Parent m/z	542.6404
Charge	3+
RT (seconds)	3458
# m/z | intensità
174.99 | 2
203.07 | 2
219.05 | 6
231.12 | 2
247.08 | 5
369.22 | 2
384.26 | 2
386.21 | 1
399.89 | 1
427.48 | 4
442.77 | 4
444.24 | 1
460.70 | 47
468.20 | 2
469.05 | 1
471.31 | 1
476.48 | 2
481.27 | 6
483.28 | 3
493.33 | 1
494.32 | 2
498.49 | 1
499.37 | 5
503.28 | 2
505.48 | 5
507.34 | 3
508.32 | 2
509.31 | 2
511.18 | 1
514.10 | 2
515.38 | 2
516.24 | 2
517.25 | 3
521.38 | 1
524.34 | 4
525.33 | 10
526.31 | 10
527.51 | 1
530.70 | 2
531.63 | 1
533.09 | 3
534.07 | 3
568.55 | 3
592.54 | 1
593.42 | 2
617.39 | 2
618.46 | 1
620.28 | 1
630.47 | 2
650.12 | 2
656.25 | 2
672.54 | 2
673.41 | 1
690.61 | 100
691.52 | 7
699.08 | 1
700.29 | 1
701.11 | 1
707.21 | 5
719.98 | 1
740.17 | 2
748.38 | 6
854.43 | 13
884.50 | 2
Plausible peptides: {"ILGLGYPGGPAIEAAAR": "70%"}
Precursor neutral mass: 1624.899 Da
Interpreted peaks: {"y1": 174.99, "y5": 517.25, "y11++": 505.48, "b6": 617.39, "b15++": 690.61}

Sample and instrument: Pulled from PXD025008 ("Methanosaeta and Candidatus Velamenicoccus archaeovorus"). The sample: run type: fraction series; organism: Methanosaeta and Candidatus Velamenicoccus archaeovorus (enrichment culture); material: cells; medium: methanogenic medium with limonene as carbon source; fraction: gel slice 10. Proteolysis was carried out with trypsin. The instrument was LTQ Orbitrap Velos, and the fragmentation method was CID. Low-resolution MS/MS; allow 0.5 m/z on fragment masses.